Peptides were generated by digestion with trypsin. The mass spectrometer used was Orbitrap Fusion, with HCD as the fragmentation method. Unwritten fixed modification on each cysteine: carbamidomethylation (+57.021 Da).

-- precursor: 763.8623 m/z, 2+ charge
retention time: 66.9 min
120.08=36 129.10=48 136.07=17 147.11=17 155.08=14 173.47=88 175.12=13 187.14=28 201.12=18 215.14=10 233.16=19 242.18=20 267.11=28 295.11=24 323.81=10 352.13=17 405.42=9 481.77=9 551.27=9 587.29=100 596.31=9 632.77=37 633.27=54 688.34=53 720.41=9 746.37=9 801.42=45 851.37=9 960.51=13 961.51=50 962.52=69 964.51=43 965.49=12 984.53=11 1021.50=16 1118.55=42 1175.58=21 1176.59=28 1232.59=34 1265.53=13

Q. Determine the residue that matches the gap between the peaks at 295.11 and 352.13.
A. Spacing 57.02 -> glycine (G), residue mass 57.02.

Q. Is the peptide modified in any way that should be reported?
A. Yes. To be listed: oxidation on M1.

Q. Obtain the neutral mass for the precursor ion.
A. In daltons, 1525.710, from (m/z − 1.00728) × 2.

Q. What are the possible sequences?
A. M[Oxidation]FGGPGYLTPPMSR (0.99)

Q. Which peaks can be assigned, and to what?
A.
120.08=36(immonium F) 129.10=48(unknown) 136.07=17(immonium Y) 147.11=17(unknown) 155.08=14(int(GP)) 173.47=88(unknown) 175.12=13(y1) 187.14=28(int(LT-CO)) 201.12=18(unknown) 215.14=10(int(LT)) 233.16=19(unknown) 242.18=20(unknown) 267.11=28(a2) 295.11=24(b2) 323.81=10(unknown) 352.13=17(b3) 405.42=9(unknown) 481.77=9(unknown) 551.27=9(y10-NH3^2) 587.29=100(y5) 596.31=9(unknown) 632.77=37(unknown) 633.27=54(unknown) 688.34=53(y6) 720.41=9(unknown) 746.37=9(unknown) 801.42=45(y7) 851.37=9(unknown) 960.51=13(unknown) 961.51=50(unknown) 962.52=69(unknown) 964.51=43(unknown) 965.49=12(unknown) 984.53=11(unknown) 1021.50=16(y9) 1118.55=42(y10) 1175.58=21(y11) 1176.59=28(y11 iso1) 1232.59=34(y12) 1265.53=13(unknown)

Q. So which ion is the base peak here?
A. The peak at m/z 587.29 belongs to y5, i.e. the last 5 residues (PPMSR), charge 1+.